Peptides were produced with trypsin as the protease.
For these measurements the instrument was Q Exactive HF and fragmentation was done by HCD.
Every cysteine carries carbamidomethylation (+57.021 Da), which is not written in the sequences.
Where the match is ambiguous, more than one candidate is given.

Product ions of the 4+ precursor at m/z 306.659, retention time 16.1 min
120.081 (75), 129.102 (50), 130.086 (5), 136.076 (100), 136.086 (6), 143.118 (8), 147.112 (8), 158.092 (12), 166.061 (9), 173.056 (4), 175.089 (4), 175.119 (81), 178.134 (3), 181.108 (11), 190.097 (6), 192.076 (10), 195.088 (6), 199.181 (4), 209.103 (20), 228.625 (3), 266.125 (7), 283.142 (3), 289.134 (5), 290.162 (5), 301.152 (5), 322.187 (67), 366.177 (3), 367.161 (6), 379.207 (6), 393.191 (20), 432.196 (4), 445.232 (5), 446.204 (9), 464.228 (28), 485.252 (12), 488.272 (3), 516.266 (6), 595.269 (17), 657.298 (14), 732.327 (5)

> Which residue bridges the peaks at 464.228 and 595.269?
With a residue mass of 131.040, methionine (M) matches the gap of 131.041.

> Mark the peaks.
- 175.119: y1 +R
- 393.191: y3 +SM
- 464.228: y4 +A
- 595.269: y5 +M
- 732.327: y6 +H
- 322.187: b3 +LAH
- 379.207: b4 +G
- 158.092: y1-NH3
- 289.134: y2-NH3
- 266.125: AHG internal
- 445.232: HGIH internal

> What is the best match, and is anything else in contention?
  LAHGIHMASMR, probability 99%

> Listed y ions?
y1, y3, y4, y5 and y6.

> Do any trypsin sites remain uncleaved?
Missed sites: 0.

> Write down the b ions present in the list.
b3 and b4.